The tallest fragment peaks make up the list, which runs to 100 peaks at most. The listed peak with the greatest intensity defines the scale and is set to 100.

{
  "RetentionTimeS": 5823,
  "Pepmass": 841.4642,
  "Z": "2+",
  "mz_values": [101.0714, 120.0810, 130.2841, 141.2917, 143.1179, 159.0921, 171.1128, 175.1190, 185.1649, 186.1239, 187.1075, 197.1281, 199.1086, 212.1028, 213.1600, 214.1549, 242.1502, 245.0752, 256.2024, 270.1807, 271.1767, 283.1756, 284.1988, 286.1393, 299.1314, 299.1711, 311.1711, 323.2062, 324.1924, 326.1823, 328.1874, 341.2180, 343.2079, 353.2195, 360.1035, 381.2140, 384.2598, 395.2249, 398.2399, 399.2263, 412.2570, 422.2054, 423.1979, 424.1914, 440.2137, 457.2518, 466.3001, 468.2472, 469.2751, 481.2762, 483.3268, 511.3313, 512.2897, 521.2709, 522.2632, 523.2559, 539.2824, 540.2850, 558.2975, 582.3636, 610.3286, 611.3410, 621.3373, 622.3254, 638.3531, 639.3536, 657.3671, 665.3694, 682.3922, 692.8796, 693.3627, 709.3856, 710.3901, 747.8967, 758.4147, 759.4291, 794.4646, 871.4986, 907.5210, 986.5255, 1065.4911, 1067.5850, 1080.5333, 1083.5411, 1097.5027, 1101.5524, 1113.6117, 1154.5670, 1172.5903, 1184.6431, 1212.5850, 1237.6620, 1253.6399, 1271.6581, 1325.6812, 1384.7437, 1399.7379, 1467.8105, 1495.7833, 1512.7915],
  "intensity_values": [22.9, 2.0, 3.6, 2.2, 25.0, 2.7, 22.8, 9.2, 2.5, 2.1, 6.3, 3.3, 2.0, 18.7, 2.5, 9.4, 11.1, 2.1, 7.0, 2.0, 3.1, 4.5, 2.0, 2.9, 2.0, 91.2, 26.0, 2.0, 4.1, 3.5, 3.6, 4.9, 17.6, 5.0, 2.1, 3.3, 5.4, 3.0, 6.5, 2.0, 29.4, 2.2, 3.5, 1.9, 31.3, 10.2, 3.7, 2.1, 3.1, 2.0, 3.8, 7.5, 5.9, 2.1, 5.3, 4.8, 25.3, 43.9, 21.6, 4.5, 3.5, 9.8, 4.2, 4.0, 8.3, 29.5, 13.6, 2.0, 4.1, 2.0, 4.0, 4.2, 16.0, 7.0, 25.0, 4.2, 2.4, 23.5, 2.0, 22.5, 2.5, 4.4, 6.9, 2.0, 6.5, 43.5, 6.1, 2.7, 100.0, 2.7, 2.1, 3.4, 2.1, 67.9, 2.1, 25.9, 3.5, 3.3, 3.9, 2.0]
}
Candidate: TPVFGIC(cam)LGHQLIAR, toss-up, 50%; else TPVFGIC(cam)LGHQLLAR, toss-up, 40%
These differ only by I and L, which have the same mass.
Neutral mass: 1680.914 Da
Labelled peaks, taking the likeliest candidate:
175.12 → y1 +R
794.46 → y7
1067.59 → y9 +C(cam)L
1237.66 → y11 +GI
1384.74 → y12 +F
692.88 → y12^2
199.11 → b2 +TP
710.39 → b13-NH3^2
171.11 → a2
270.18 → a3
101.07 → Imm-Q
120.08 → Imm-F

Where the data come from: Protein digestion was performed with trypsin. Ion dissociation was performed by HCD.